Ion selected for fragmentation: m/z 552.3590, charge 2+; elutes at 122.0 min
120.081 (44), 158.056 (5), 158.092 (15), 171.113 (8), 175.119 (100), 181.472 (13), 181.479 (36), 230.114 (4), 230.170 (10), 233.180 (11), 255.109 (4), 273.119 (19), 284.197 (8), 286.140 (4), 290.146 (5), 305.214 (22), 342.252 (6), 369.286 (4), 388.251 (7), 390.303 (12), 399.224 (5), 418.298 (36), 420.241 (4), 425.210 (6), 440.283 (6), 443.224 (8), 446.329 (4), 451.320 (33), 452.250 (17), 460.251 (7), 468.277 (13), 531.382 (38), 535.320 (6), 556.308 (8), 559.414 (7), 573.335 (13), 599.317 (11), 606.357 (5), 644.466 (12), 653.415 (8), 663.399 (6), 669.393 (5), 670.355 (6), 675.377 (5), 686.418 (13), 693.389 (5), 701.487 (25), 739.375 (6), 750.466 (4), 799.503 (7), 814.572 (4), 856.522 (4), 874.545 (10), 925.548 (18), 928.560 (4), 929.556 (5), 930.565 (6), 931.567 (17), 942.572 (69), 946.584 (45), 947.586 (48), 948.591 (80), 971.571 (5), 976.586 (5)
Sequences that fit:
  (tmtpro)-LLLGLDR - 50%
  (tmtpro)-IIIGIDR - 50%
The sequence fits with Ile and with Leu.
Fragment ions under the best match:
175.119 → y1
531.382 → b2
418.298 → b1
701.487 → b4
305.214 → cleaved tag
273.119 → y2-17
158.092 → y1-17
573.335 → y5
686.418 → y6
390.303 → a1
644.466 → b3
443.224 → y4-17
556.308 → y5-17
284.197 → LLG internal
460.251 → y4
290.146 → y2
669.393 → y6-17
399.224 → LGLD internal
286.140 → GLD internal
814.572 → b5

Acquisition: Species listed for the study: Homo sapiens and Mus musculus. The sample: run type: fraction series; material: hippocampus; tmt channels: wild type and Crbn knockout mice (4 each); fraction: 4. Enzymatic digestion was performed using trypsin. Spectra were acquired by HCD fragmentation; the instrument was Orbitrap Eclipse.